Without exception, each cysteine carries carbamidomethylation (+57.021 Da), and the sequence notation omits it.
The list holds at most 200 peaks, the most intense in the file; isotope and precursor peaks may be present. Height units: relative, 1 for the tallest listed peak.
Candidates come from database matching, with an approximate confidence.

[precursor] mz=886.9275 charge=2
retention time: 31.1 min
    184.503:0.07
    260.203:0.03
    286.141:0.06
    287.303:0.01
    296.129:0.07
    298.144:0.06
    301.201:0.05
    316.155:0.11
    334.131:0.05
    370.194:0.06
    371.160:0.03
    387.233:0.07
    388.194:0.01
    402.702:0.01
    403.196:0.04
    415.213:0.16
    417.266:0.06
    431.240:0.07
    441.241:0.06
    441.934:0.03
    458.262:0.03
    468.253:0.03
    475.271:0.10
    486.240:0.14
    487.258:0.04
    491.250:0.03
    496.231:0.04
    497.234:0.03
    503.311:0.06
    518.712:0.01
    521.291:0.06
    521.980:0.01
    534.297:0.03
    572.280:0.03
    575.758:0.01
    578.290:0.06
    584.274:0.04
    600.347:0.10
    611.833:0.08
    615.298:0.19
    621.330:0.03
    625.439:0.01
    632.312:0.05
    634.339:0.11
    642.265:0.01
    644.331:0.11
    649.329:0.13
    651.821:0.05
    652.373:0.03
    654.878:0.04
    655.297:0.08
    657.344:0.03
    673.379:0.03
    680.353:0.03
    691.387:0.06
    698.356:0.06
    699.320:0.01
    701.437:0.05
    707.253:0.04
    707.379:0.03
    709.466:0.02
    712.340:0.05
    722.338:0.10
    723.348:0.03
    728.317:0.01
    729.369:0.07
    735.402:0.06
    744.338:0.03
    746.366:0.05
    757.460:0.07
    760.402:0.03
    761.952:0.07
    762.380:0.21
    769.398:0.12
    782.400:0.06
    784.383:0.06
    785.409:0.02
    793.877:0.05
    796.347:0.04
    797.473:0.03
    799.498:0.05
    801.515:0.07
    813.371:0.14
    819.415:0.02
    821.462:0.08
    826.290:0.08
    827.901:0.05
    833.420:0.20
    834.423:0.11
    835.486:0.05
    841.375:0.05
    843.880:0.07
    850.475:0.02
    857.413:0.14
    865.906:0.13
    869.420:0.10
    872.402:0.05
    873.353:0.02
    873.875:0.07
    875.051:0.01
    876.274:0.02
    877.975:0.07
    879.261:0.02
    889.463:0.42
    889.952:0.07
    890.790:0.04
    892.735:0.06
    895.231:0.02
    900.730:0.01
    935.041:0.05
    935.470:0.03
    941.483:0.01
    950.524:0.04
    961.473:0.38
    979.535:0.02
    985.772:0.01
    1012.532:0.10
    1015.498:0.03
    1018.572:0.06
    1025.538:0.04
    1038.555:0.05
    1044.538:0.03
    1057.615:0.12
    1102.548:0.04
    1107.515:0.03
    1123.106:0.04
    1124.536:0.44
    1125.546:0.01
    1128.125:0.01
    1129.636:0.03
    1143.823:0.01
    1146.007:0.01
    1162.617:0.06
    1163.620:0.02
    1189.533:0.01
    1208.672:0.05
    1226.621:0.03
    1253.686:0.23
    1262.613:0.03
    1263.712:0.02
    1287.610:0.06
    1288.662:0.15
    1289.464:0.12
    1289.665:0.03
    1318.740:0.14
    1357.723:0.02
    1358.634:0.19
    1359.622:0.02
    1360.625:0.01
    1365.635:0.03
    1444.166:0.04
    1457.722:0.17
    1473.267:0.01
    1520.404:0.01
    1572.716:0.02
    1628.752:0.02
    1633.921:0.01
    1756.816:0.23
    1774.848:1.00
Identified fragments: 487.26: y5, 615.30: y6, 762.38: y7, 833.42: y8, 961.47: y9, 1124.54: y10, 1287.61: y11, 1358.63: y12, 1457.72: y13, 729.37: y13²⁺, 1572.72: y14, 316.16: b3, 415.21: b4, 649.33: b6, 1107.52: y10-NH3, 298.14: b3-H2O, 468.25: b5-H2O, 621.33: a6, 286.14: internal-DVA, 834.42: y8 M+1, 1125.55: y10 M+1
Peptide: SLDVAYYQAFQADGPK (confidence 99%)
Modifications: none | Precursor error: -0.7 ppm | Intensity explained: 25% | Bond coverage: 10 of 15 | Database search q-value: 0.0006 | Specificity: one end was not made by the enzyme

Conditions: Source species: Phytophthora nicotianae. Conditions of this sample: material: zoospore flagella membrane fraction; time: zoospore stage; medium: V8 liquid medium, then 2% water agar for 7 days, zoospores released in water; extract: membrane-enriched (Mem-PER), SDS-PAGE gel band in-gel tryptic digest. The digest was prepared with trypsin. Acquisition instrument: timsTOF Pro.